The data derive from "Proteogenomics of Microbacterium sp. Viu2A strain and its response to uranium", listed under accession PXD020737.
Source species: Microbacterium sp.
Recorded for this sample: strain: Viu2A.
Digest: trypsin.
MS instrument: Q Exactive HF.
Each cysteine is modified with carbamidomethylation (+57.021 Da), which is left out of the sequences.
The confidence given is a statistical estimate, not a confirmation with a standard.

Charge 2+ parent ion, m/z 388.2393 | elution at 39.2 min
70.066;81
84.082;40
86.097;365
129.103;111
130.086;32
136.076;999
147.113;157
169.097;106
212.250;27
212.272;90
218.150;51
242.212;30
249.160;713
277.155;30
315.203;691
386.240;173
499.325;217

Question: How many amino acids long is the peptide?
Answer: Its length is 7 residues.

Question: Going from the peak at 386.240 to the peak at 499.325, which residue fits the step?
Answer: Observed difference: 113.085. Matching residue: leucine or isoleucine (L/I). Residue mass: 113.084.

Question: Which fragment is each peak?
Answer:
136.076  Y immonium
249.160  a2
315.203  y3
86.097  L/I immonium
499.325  y5
386.240  y4
147.113  y1
129.103  y1-H2O
169.097  internal AP
70.066  P immonium
218.150  y2
84.082  K-NH3 immonium
130.086  y1-NH3
277.155  b2

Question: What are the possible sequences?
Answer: YILAPAK
Estimated confidence: firm
Runners-up: none found

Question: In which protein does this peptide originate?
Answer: Large ribosomal subunit protein uL2 (rplB, A0A147F533, Microbacterium testaceum), residues 104 to 110; it is shared, with other genes numbering 1.

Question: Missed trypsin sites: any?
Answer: Zero.